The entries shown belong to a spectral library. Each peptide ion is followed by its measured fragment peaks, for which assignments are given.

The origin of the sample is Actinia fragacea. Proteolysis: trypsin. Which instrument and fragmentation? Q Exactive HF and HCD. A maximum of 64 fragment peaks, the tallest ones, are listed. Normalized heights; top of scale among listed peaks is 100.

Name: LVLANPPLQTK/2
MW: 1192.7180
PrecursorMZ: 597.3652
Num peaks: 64
101.071 3 Imm-Q
102.055 3
110.071 5
120.080 4
126.055 2
129.102 8 y1-H2O
130.086 3 y1-NH3
133.042 4
136.075 6
147.112 5 y1
154.049 2
156.076 3
157.133 6 internal LA-CO
171.076 2
183.112 3
184.107 2 internal NP-CO
185.128 10 internal LA
185.164 47 a2
186.087 4 internal AN
189.086 6
200.138 2
201.123 3
209.960 3
212.102 2 internal NP
213.159 50 b2
215.138 2
217.081 3
229.154 4
244.165 4
248.159 3 y2
254.149 2
255.169 2
265.154 3
281.221 2
282.180 2
284.195 3 internal VLA
299.170 14 internal LAN
308.196 3 internal PPL
326.242 15 b3
339.201 2 internal PLQ
342.206 10 y6++
353.217 3
359.190 2 y3-NH3
376.216 3 y3
382.201 4
390.715 2 y7-NH3++
391.090 4
397.279 4 b4
398.239 2 internal VLAN
399.227 2 y7++
436.253 5 internal PPLQ
466.300 3
484.286 2
489.301 2 y4
537.301 4 internal PPLQT
555.310 6
586.353 17 y5
665.395 7 y6-H2O
683.405 100 y6
780.421 4 y7-NH3
797.447 27 y7
868.484 21 y8
879.455 3
981.567 18 y9
Est. probability: 0.99

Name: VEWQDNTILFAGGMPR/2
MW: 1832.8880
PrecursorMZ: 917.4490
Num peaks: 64
101.071 4 Imm-Q
101.937 10
101.940 4
120.081 4 Imm-F
129.102 5
130.065 5
136.075 9
159.091 83 Imm-W
170.059 11
173.127 15
175.118 10 y1
201.122 25 a2
204.112 17
204.134 11
229.118 23 b2
229.357 4
244.092 6 internal QD
251.102 6
255.144 10 y2-NH3
272.171 20 y2
279.095 5
298.117 22 internal EW-H2O
298.135 4
303.792 7
315.143 30 internal WQ
316.130 5 internal EW
317.217 8
403.212 4 y3
413.143 9
415.196 9 b3
430.170 7 internal WQD
451.218 5
460.233 9 y4
479.211 8
499.964 4
503.295 7
517.253 41 y5
543.253 6 b4
588.290 52 y6
658.284 5 b5
721.249 5
735.357 60 y7
756.291 6
786.363 6
794.879 5 y14-NH3++
848.441 100 y8
855.359 5 b7-H2O
873.370 5 b7
877.310 5
961.523 50 y9
982.457 11
1062.572 27 y10
1095.541 6
1159.584 7 y11-NH3
1176.618 36 y11
1255.575 5
1256.568 11
1273.642 6
1274.624 15 y12-NH3
1291.640 78 y12
1354.639 5
1402.667 18 y13-NH3
1419.694 29 y13
1605.774 12 y14
Est. probability: 0.99